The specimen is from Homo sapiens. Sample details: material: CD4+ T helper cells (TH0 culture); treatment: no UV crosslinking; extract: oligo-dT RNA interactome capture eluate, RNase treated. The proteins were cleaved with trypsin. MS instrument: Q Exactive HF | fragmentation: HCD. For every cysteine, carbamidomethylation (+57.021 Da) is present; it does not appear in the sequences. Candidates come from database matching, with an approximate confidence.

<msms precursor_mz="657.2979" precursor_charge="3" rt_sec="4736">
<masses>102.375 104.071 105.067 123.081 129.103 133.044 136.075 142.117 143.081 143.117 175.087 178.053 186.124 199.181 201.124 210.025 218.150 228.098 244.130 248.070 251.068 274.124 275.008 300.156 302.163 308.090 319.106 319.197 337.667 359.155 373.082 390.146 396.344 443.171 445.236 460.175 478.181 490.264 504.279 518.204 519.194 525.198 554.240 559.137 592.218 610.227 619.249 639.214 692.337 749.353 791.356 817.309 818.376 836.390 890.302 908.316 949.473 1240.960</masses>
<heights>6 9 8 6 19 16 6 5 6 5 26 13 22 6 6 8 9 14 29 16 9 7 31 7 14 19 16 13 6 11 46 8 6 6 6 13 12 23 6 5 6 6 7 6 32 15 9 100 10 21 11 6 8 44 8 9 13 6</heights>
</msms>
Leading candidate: SCAAAGTECLISGWGNTKS
Est. probability: 0.99
Intensity explained: 25%
Backbone bonds with an ion: 10 of 18
From protein: Trypsin (P00761)
Position in protein: 116-134
Termini: one end was not made by the enzyme
Ion assignments:
692.337: y_6
749.353: y_7
836.390: y_8
949.473: y_9
248.070: b_2
319.106: b_3
390.146: b_4
518.204: b_6
619.249: b_7
908.316: b_9
337.667: y_6-H2O 2+
818.376: y_8-H2O
443.171: b_5-H2O
890.302: b_9-H2O
359.155: internal AGTE
133.044: immonium C(cam)